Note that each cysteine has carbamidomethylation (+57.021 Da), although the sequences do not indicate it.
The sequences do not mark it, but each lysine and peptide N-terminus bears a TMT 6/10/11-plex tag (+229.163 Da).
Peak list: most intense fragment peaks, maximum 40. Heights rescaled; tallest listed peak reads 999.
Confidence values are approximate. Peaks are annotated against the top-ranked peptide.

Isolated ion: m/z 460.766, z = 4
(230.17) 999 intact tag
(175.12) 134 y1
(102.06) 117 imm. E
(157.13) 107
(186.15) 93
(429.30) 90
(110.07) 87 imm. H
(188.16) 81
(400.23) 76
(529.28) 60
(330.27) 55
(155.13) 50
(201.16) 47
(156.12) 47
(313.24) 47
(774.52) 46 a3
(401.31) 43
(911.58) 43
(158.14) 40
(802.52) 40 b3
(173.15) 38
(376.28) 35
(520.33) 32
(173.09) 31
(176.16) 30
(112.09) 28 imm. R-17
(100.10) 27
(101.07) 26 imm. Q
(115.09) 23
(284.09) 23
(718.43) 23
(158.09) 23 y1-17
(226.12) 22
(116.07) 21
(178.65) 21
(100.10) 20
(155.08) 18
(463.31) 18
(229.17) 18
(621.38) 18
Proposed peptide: KSQHQLENLER
Est. probability: 60%

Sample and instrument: Source organism: Homo sapiens. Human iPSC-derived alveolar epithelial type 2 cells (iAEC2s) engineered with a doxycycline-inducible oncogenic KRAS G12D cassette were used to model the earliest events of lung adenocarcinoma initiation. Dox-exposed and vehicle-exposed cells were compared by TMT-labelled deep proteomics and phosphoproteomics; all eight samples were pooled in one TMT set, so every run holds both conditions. The protease here was trypsin. Spectrometer: Q Exactive HF-X. Processing: isotope clusters collapsed and converted to charge 1; other peaks left as measured.